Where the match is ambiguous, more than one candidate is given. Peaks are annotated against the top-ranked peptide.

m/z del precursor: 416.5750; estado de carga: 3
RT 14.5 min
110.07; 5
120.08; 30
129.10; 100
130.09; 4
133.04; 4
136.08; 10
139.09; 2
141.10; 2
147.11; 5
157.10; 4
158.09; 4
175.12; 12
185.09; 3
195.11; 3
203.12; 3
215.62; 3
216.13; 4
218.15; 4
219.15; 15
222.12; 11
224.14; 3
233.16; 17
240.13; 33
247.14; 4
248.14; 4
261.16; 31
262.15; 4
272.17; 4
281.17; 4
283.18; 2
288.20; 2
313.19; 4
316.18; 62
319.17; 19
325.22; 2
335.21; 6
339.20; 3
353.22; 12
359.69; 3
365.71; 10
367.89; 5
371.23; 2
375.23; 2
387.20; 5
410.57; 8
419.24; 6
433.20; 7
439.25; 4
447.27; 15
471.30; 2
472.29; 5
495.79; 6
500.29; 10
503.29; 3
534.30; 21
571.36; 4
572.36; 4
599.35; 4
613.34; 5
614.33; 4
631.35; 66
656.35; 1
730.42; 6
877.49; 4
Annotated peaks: immonium F 120.08; PS-CO internal 157.10; y1-NH3 158.09; y1 175.12; PS internal 185.09; y4-NH3^2 215.62; SK internal 216.13; FV-CO internal 219.15; y4^2 224.14; IF-CO internal 233.16; b2-H2O 240.13; FV internal 247.14; IF internal 261.16; y2 262.15; PSK internal 313.19; y6^2 316.18; y3 319.17; b3-H2O 353.22; y7^2 365.71; b3 371.23; precursor-H2O^3 410.57; y8^2 439.25; y4 447.27; y9^2 495.79; b4-H2O 500.29; y5 534.30; b5-H2O 599.35; y6-H2O 613.34; y6 631.35; y7 730.42; y8 877.49
Peptide matches:
* EKIFVPSKGSR	confident, 99%
Mods: none
Chemical formula: C56H94N16O16
Precursor mass error: -0.2 ppm
Bonds covered: 9 of 10
Protein match: Collagen alpha-1(XII) chain (COL12A1, Q99715)
Residues: 528-538
Observed mass: 1246.703 Da

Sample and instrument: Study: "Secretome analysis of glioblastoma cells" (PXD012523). Derived from Homo sapiens. Recorded for this sample: strain: LN308 glioblastoma cell line; material: conditioned medium (secretome); medium: serum-free DMEM; extract: ethanol-precipitated proteins, tryptic digest. enzyme=trypsin. How were the spectra acquired? On Q Exactive, using HCD.